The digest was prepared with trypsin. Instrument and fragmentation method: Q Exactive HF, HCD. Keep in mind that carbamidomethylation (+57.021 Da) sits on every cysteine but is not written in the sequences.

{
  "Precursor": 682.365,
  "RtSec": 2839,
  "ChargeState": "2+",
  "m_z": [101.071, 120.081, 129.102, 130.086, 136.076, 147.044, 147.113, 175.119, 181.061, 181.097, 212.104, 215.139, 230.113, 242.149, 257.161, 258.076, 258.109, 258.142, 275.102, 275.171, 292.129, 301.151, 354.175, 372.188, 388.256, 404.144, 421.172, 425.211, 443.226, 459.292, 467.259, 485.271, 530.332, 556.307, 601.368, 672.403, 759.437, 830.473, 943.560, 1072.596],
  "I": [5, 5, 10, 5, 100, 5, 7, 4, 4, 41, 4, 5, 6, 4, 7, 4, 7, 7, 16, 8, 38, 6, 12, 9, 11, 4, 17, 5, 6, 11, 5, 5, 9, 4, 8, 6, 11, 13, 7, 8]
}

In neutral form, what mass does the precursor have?
1362.715 Da, from (m/z − 1.00728) × 2.

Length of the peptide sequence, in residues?
Peptide length = 13 residues.

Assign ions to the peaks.
ion	m/z
immonium Q	101.071
y1-18	129.102
y1-17	130.086
immonium Y	136.076
y1	147.113
int ASA-18	212.104
int ASA	230.113
int LQ	242.149
y2-18	257.161
int QE	258.109
y2-17	258.142
b2-17	275.102
y2	275.171
b2	292.129
int ASAA	301.151
y3	388.256
b3-17	404.144
b3	421.172
y4	459.292
y5	530.332
y6	601.368
y7	672.403
y8	759.437
y9	830.473
y10	943.560
y11	1072.596

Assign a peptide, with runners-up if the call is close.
{"YQELASAAAALQK": "very high"}